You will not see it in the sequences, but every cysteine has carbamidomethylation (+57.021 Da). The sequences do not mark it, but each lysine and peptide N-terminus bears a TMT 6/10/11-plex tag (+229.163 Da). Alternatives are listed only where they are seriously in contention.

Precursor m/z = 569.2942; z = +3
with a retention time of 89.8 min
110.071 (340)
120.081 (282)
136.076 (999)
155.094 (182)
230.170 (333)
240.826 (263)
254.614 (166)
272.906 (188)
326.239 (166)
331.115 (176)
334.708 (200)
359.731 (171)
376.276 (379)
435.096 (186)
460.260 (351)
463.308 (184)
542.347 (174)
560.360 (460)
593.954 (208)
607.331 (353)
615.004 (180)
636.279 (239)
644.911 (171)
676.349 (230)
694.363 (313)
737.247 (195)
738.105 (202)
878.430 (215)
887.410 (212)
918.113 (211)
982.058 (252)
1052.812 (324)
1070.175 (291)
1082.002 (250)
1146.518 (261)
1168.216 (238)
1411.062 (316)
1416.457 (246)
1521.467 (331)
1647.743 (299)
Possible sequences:
#1 TEFSYSSDPSK | 0.99
Chemical formula: C70[13C]8H118N14[15N]2O26 | Monoisotopic mass: 1704.8612 Da | Cleavages seen: 6 of 10 | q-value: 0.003 | Protein match: VWFD domain-containing protein (MGAL_10B075027, A0A8B6DL53) | Protein positions: 421-431 | Organism: Mytilus galloprovincialis | Precursor neutral mass: 1704.861 Da
Annotation: y1+ = 376.276 | y2+ = 463.308 | y3+ = 560.360 | b2+ = 460.260 | b3+ = 607.331 | b4+ = 694.363 | b8+ = 1146.518 | y3-H2O+ = 542.347 | b4-H2O+ = 676.349 | imm. F = 120.081 | imm. Y = 136.076 | cleaved tag = 230.170

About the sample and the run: The specimen is from Mytilus galloprovincialis. The peptides come from proteins digested with trypsin. Which instrument? LTQ Orbitrap Elite.